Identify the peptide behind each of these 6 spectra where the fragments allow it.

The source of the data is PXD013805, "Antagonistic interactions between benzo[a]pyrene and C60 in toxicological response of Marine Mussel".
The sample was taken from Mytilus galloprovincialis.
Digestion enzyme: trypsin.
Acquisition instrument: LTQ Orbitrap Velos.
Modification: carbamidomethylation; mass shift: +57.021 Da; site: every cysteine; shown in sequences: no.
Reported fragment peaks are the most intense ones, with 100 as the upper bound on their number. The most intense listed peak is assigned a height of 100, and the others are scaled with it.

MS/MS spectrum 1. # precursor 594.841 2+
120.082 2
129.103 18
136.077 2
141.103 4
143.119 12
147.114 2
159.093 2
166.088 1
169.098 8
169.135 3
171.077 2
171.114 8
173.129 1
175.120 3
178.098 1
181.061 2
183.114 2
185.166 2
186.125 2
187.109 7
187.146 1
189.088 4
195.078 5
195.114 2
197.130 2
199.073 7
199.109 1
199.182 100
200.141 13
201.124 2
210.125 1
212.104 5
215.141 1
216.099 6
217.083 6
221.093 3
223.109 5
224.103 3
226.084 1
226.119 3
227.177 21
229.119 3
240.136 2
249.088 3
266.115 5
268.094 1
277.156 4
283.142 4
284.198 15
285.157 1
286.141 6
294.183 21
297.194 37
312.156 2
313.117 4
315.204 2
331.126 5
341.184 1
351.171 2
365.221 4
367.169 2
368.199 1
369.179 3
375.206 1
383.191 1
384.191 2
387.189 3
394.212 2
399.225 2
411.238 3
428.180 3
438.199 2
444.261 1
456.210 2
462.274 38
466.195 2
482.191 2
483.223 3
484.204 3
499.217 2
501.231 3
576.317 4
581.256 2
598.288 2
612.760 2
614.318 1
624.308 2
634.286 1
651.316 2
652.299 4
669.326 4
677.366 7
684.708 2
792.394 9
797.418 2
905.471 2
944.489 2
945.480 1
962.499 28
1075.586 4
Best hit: IIGIDTNPAKF [0.99]
Modifications: none
Bond coverage: 10 of 10
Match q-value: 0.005
Taxon: Mytilus galloprovincialis
Measured neutral mass: 1187.667 Da
Peak assignments: {"a(2)": 199.182, "y(4)": 462.274, "internal PAK": 297.194, "y(9)": 962.499, "y(2)": 294.183, "b(2)": 227.177, "b(3)": 284.198, "internal AK": 200.141, "internal IG-CO": 143.119, "y(7)": 792.394, "internal PA": 169.098, "internal IG": 171.114, "y(6)": 677.366, "internal DT-H2O": 199.073, "internal TN": 216.099, "internal GID": 286.141, "internal DT": 217.083, "internal NP": 212.104, "internal DTN": 331.126, "internal DTN-H2O": 313.117, "y(5)": 576.317, "internal PA-CO": 141.103, "y(10)": 1075.586, "y(2)-NH3": 277.156, "y(3)": 365.221, "internal NPA": 283.142, "internal DT-CO": 189.088, "internal GIDT": 387.189, "internal DTNP": 428.180, "internal ID": 229.119, "internal NPAK": 411.238, "internal ID-CO": 201.124, "y(8)": 905.471, "internal TNPA": 384.191, "y(9)-H2O": 944.489, "internal IGID": 399.225, "imm F": 120.082, "y(9)-NH3": 945.480, "y(1)": 166.088, "y(4)-H2O": 444.261}

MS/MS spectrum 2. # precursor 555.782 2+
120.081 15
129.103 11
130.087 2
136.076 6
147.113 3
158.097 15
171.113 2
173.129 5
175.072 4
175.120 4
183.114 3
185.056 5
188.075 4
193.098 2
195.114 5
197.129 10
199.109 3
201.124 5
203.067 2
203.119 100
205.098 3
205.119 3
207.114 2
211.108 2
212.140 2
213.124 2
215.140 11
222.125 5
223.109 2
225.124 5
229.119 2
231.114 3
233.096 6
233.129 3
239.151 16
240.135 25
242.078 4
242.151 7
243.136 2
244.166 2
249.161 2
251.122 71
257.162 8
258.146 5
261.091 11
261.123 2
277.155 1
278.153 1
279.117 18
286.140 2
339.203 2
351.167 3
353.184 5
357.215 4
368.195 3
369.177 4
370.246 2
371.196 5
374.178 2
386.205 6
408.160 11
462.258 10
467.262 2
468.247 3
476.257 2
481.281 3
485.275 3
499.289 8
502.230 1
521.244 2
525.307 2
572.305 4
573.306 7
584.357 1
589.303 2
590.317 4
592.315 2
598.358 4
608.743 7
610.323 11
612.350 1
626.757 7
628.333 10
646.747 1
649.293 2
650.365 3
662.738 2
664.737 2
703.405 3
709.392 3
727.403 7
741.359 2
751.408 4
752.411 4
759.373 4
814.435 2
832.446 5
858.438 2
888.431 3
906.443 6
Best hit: FMEIQKEVS [0.70]; alternatively something unlisted [0.30]
Measured neutral mass: 1109.549 Da
Peak assignments: {"a(2)": 251.122, "b(2)": 279.117, "imm F": 120.081, "b(3)": 408.160, "y(4)": 462.258, "internal EIQK": 499.289, "b(7)": 906.443, "internal QKE": 386.205, "internal EIQ-H2O": 353.184, "internal EIQ": 371.196, "y(7)": 832.446, "y(5)": 590.317, "internal KEV": 357.215, "y(5)-H2O": 572.305, "y(2)": 205.119, "b(7)-H2O": 888.431, "y(6)": 703.405, "internal QKEV": 485.275, "internal QKE-H2O": 368.195, "internal MEI": 374.178, "y(7)-H2O": 814.435, "internal IQK": 370.246, "b(4)": 521.244, "internal KEV-H2O": 339.203}

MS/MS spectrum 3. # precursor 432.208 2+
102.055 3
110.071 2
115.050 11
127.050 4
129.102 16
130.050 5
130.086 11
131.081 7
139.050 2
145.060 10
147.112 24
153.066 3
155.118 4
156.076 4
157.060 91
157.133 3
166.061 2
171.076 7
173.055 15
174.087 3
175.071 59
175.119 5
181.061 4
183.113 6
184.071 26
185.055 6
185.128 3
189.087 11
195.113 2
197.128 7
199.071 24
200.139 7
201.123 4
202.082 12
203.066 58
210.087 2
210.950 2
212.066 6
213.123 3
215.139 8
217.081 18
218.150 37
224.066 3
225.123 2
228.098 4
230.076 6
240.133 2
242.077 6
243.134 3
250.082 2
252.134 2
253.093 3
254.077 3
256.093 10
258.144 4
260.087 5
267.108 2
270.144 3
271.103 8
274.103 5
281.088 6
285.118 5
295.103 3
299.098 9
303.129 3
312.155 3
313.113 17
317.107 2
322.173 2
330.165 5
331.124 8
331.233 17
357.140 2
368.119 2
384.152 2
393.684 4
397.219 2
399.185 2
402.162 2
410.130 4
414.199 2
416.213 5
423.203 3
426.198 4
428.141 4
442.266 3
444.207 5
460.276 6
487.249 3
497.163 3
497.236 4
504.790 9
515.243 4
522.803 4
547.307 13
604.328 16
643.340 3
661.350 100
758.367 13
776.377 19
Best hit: SDGGSELAK [0.99]
Modifications: none
Bond coverage: 8 of 8
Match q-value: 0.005
Taxon: Mytilus galloprovincialis
Measured neutral mass: 862.401 Da
Peak assignments: {"y(7)": 661.350, "a(2)": 175.071, "b(2)": 203.066, "y(2)": 218.150, "internal GGS-H2O": 184.071, "internal SE-H2O": 199.071, "y(1)": 147.112, "y(8)": 776.377, "internal SE": 217.081, "y(3)": 331.233, "y(6)": 604.328, "y(1)-H2O": 129.102, "internal DG": 173.055, "y(8)-H2O": 758.367, "y(5)": 547.307, "internal GGS": 202.082, "internal GG": 115.050, "y(1)-NH3": 130.086, "internal SE-CO": 189.087, "internal GS": 145.060, "internal GSE-H2O": 256.093, "b(4)-H2O": 299.098, "internal EL-CO": 215.139, "internal GGSE": 331.124, "y(2)-H2O": 200.139, "y(4)": 460.276, "internal DGG": 230.076, "b(2)-H2O": 185.055, "b(3)-H2O": 242.077, "b(3)": 260.087, "internal GSE": 274.103, "internal SEL": 330.165, "internal GS-H2O": 127.050, "y(2)-NH3": 201.123, "internal EL": 243.134, "internal LA-CO": 157.133, "y(4)-H2O": 442.266, "precursor-H2O++": 423.203, "imm E": 102.055, "internal LA": 185.128, "y(7)-H2O": 643.340, "internal SEL-H2O": 312.155, "b(4)": 317.107, "y(7)-H2O++": 322.173, "internal EL-H2O": 225.123}

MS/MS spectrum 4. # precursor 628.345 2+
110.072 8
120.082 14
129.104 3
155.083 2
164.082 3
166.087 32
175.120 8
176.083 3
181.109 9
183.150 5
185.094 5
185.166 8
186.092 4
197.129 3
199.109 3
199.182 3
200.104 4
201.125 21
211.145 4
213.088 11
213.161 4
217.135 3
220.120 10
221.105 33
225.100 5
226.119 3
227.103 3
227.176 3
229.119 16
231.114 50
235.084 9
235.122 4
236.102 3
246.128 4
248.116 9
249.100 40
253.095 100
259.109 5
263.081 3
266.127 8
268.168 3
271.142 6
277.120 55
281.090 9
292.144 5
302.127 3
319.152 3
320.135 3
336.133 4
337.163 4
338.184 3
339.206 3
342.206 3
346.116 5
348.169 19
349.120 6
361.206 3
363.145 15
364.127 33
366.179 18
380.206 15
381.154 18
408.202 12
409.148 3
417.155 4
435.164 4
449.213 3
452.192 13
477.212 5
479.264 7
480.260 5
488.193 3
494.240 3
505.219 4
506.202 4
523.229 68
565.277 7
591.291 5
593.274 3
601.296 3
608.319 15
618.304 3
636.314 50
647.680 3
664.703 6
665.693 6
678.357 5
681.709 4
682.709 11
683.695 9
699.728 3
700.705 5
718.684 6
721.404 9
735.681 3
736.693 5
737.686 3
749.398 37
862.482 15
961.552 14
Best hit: AAQHDLILVEF [0.99]
Modifications: none
Bond coverage: 8 of 10
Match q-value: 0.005
Taxon: Mytilus galloprovincialis
Measured neutral mass: 1254.675 Da
Peak assignments: {"b(5)": 523.229, "y(2)-H2O": 277.120, "b(6)": 636.314, "b(7)": 749.398, "y(1)": 166.087, "internal QHD": 381.154, "internal HDL": 366.179, "a(6)": 608.319, "a(4)": 380.206, "b(8)": 862.482, "b(9)": 961.552, "imm F": 120.082, "internal AQHD": 452.192, "b(4)": 408.202, "a(7)": 721.404, "imm H": 110.072, "internal HDLI": 479.264, "b(3)": 271.142, "b(5)-H2O": 505.219, "b(5)-NH3": 506.202, "internal AQH": 337.163, "b(6)-H2O": 618.304, "internal DLI": 342.206, "internal QHDL": 494.240}

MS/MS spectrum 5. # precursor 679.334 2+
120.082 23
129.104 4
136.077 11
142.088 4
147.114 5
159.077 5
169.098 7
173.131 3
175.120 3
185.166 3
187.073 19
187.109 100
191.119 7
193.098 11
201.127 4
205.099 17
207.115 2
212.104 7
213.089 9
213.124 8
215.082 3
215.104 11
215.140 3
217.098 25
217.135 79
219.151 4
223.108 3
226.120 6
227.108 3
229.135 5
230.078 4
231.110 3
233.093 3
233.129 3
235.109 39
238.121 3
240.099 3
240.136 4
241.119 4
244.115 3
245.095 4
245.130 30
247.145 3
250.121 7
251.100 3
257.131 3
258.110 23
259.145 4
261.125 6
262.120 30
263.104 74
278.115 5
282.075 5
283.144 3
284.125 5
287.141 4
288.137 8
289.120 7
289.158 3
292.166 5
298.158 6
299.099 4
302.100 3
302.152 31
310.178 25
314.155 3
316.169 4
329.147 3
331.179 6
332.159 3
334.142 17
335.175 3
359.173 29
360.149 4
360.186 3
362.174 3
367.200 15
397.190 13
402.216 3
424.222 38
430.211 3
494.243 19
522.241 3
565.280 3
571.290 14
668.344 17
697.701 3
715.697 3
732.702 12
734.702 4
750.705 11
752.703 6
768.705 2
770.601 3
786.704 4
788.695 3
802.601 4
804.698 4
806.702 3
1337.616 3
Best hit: DVFDAAAPFGGYK [0.99]
Modifications: none
Bond coverage: 8 of 12
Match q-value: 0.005
Taxon: Mytilus galloprovincialis
Measured neutral mass: 1356.653 Da
Peak assignments: {"a(2)": 187.109, "y(4)": 424.222, "internal PFG": 302.152, "internal FGG": 262.120, "internal PFGG": 359.173, "y(2)": 310.178, "imm F": 120.082, "internal DAA": 258.110, "internal FDA": 334.142, "y(6)": 668.344, "y(3)": 367.200, "y(5)": 571.290, "imm Y": 136.077, "b(2)": 215.104, "internal GGY": 278.115, "y(2)-H2O": 292.166, "y(1)": 147.114, "internal AAP": 240.136, "y(1)-H2O": 129.104, "internal APF": 316.169, "internal PFGGY": 522.241, "internal DAAA": 329.147, "b(3)": 362.174}

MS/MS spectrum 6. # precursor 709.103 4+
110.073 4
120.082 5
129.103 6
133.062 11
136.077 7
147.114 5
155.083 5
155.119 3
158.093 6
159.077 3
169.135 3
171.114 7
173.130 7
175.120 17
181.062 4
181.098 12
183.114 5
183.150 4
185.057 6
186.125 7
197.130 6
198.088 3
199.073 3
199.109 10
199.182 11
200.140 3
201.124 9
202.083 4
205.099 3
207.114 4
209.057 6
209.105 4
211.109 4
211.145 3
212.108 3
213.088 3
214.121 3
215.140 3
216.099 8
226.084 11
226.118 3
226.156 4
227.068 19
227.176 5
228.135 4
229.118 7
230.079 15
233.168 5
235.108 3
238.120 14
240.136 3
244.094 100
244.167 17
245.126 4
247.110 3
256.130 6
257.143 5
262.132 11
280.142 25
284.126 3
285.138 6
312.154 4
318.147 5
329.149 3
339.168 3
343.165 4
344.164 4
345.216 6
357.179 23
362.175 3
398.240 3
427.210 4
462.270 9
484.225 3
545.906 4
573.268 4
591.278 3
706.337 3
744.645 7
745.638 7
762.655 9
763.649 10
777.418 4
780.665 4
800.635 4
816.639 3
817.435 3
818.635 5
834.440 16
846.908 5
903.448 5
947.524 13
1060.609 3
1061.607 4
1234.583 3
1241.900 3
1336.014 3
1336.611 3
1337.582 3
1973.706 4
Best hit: AAHFGEGTGSIILDNVACTGREDSLSR [0.90]
Modifications: only the fixed ones
Bond coverage: 7 of 26
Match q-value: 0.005
Taxon: Mytilus galloprovincialis
Measured neutral mass: 2832.383 Da
Peak assignments: {"b(3)": 280.142, "y(1)": 175.120, "b(3)-H2O": 262.132, "y(4)": 462.270, "y(1)-NH3": 158.093, "imm F": 120.082, "y(16)++": 903.448, "y(15)++": 846.908, "y(2)-NH3": 245.126, "b(4)": 427.210, "imm H": 110.073, "y(6)": 706.337}